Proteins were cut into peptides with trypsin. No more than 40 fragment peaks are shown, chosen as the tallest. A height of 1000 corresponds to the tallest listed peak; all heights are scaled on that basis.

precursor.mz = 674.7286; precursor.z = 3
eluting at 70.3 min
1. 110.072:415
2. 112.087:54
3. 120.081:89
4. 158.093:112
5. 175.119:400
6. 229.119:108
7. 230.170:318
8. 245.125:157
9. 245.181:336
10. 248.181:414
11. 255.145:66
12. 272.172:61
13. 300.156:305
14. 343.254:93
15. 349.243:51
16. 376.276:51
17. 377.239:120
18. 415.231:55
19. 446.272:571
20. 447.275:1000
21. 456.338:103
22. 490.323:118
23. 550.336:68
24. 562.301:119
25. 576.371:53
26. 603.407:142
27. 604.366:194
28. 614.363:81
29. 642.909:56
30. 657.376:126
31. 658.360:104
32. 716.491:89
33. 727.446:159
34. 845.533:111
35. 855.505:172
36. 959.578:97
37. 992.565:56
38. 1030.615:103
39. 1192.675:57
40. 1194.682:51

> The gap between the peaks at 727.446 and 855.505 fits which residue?
Delta = 128.059; match: glutamine (Q) (residue mass 128.059).

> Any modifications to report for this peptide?
Yes. To be listed: a TMT 6/10/11-plex tag on the N-terminus.

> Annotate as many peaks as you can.
175.119 = y1 | 272.172 = y2 | 614.363 = y5 | 727.446 = y6 | 855.505 = y7 | 992.565 = y8 | 343.254 = b1 | 456.338 = b2 | 603.407 = b3 | 716.491 = b4 | 845.533 = b5 | 959.578 = b6 | 1030.615 = b7 | 158.093 = y1-NH3 | 255.145 = y2-NH3 | 110.072 = H immonium | 112.087 = R-NH3 immonium | 120.081 = F immonium | 230.170 = tag ion

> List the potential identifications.
(tmt)-LIFLENAHQLTLQPR (prob. 0.99)

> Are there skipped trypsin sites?
Zero.

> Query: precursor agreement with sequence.
The m/z should be 674.7281 in theory, so the error is +0.7 ppm.